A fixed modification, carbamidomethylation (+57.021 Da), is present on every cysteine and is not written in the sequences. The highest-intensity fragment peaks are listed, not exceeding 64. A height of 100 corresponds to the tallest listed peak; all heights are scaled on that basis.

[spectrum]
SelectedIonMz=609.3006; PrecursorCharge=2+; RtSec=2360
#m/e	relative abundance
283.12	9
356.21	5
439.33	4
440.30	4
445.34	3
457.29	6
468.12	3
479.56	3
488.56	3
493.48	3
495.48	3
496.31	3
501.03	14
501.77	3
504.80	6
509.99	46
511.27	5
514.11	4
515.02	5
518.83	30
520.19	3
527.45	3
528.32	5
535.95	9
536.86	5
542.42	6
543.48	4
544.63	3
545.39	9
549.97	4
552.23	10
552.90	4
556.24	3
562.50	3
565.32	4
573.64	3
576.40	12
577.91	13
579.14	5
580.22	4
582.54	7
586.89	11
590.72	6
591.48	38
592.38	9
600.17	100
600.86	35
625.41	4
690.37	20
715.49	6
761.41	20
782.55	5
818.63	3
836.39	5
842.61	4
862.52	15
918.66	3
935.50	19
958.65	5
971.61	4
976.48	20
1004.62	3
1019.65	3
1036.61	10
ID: AGLNTANGHVTY
Assignment confidence: confident, 99%
Formula: C52H80N16O18 | Calculated monoisotopic mass: 1216.5836 Da | Explained intensity: 55% | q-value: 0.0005 | From protein: Alanine dehydrogenase (ald, Q08352) | Location: 340-351 | Taxon: Bacillus subtilis | Peptide ends: one end was not made by the enzyme | Stretches of unproven order: A1-G2, G8-H9
Annotated peaks:
283.12,y2
576.40,y5
690.37,y6
761.41,y7
862.52,y8
976.48,y9
545.39,y10²⁺
356.21,b4
457.29,b5
528.32,b6
836.39,b9
935.50,b10
1036.61,b11
518.83,b11²⁺
439.33,b5-H2O
440.30,b5-NH3
511.27,b6-NH3
625.41,b7-NH3
509.99,b11-H2O²⁺
600.17,precursor-H2O²⁺

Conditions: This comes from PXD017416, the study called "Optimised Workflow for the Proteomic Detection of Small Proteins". Sample origin: Bacillus subtilis subsp. subtilis str. 168. The sample: strain: 168 trp+; material: cells; extract: trypsin digest; method: LTQ Orbitrap Elite, CID. Enzyme: trypsin. The technique used to fragment the peptides was CID. The fragment scans are low resolution (about ±0.5 m/z).